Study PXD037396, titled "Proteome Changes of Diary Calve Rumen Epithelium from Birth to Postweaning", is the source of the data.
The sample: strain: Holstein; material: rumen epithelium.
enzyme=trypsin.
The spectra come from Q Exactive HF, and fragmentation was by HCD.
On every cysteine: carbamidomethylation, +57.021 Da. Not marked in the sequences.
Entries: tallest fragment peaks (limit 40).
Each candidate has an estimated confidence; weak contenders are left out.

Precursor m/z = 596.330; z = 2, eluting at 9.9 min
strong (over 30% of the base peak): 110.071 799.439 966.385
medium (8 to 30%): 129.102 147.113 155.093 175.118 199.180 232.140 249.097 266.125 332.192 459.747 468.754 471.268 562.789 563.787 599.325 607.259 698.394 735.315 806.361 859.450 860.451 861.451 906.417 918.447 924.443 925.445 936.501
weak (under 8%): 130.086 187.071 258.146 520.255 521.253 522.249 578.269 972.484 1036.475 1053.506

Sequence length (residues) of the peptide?
Residues: 12.

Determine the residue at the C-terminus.
Arginine (R)

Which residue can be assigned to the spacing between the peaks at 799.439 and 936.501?
Taking the difference yields 137.062, in agreement with histidine (H), residue mass 137.059.

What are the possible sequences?
AAIHTVQPAAGR
ID confidence: near certain
Also possible: nothing close

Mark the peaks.
110.071 → Imm-H
799.439 → y8
698.394 → y7
459.747 → y9-H2O^2
232.140 → y2
936.501 → y9
468.754 → y9^2
471.268 → y5
175.118 → y1
599.325 → y6
Another precursor seems to contribute: IICAQQCSGR, 2+, precursor 596.78. Ions: y5 607.259, y6 735.315, y7 806.361, y8 966.385